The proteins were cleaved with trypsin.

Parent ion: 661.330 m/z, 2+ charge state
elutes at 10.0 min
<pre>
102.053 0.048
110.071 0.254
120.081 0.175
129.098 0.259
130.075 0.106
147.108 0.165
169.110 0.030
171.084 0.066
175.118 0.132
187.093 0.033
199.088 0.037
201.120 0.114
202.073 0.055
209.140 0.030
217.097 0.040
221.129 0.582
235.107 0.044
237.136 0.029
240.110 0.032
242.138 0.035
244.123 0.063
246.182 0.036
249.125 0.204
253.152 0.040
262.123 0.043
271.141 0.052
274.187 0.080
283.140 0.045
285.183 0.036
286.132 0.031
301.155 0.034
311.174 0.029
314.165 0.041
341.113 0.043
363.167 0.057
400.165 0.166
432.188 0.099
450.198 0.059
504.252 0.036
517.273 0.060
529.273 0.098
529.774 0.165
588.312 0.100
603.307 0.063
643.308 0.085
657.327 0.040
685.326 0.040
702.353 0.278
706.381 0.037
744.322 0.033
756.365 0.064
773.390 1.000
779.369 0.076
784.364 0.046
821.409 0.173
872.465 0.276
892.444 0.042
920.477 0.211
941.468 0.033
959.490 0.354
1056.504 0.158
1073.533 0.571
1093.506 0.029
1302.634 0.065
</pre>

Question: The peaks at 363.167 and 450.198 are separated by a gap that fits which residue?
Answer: A difference of 87.031 is observed; it matches serine (S), residue mass 87.032.

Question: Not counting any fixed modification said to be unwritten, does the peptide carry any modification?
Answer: No reportable modification.

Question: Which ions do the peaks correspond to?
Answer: 175.118 is y1, 274.187 is y2, 517.273 is y4, 588.312 is y5, 702.353 is y6, 773.390 is y7, 872.465 is y8, 959.490 is y9, 1073.533 is y10, 249.125 is b2, 363.167 is b3, 450.198 is b4, 685.326 is y6-NH3, 756.365 is y7-NH3, 1056.504 is y10-NH3, 432.188 is b4-H2O, 221.129 is a2, 120.081 is Imm-F

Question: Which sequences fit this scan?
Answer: TFNSVANANEVR (prob. 0.99)

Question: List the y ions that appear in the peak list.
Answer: y1, y2, y4, y5, y6, y7, y8, y9 and y10.